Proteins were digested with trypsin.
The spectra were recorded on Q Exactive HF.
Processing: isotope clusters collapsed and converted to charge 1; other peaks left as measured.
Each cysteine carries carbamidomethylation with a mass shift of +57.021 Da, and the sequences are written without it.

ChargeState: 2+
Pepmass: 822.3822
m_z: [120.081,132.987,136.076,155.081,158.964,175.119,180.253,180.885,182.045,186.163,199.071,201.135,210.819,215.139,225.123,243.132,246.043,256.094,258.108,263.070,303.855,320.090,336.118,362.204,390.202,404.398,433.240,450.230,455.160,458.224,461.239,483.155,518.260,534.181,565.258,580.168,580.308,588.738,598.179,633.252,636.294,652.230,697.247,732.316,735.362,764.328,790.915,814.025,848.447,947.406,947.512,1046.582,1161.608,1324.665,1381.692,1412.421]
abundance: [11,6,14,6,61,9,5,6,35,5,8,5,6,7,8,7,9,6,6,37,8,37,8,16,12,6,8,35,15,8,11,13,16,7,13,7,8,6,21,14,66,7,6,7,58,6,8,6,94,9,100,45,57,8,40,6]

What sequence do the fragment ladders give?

The precursor has m/z 822.3822 and charge 2+, which gives a neutral mass of 1642.750 Da.

Starting from water plus a proton (19.018), the y series reads from the C-terminus:
y1 175.119: +156.101 = R
y ion 450.230: +275.111 = a gap (could be F + Q, or K + M(+15.99), or M(+15.99) + Q, in either order)
y ion 565.258: +115.028 = D
y ion 636.294: +71.036 = A
y ion 735.362: +99.068 = V
y ion 848.447: +113.085 = L/I
y ion 947.512: +99.065 = V
y ion 1046.582: +99.070 = V
y ion 1161.608: +115.026 = D
y ion 1324.665: +163.057 = Y
y ion 1381.692: +57.027 = G
Subtracting the last y ion from MH+: 262.07 = a gap (could be D + M(+15.99), or M + M, in either order)

b series, reading in from the N-terminus, initial value a proton (1.007):
b2 263.070: +262.063 = a gap (could be D + M(+15.99), or M + M, in either order)
b3 320.090: +57.020 = G
b4 483.155: +163.065 = Y
b5 598.179: +115.024 = D
b6 697.247: +99.068 = V

Together the steps give {262.063}GYDVVLVAD{275.111}R, with each open stretch written as its mass. Mass does not tell L from I, so L stands for either.

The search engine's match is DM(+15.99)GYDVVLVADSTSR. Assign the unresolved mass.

262.063 Da is DM(+15.99), whose residues add up to 262.062.
275.111 Da is STS, whose residues add up to 275.112.
Its calculated mass is 1642.751 Da, and the precursor gives 1642.750.

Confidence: almost certain
Peak annotations:
Imm-Y: 136.076
y1: 175.119
b2-CH4SO: 199.071
b3-CH4SO: 256.094
b2: 263.070
b3: 320.090
internal GYD: 336.118
y4: 450.230
a4: 455.160
b4: 483.155
b5-CH4SO: 534.181
y5: 565.258
b5-H2O: 580.168
b5: 598.179
b6-CH4SO: 633.252
y6: 636.294
b6: 697.247
b7-CH4SO: 732.316
y7: 735.362
y8: 848.447
y9: 947.512
y10: 1046.582
y11: 1161.608
y12: 1324.665
y13: 1381.692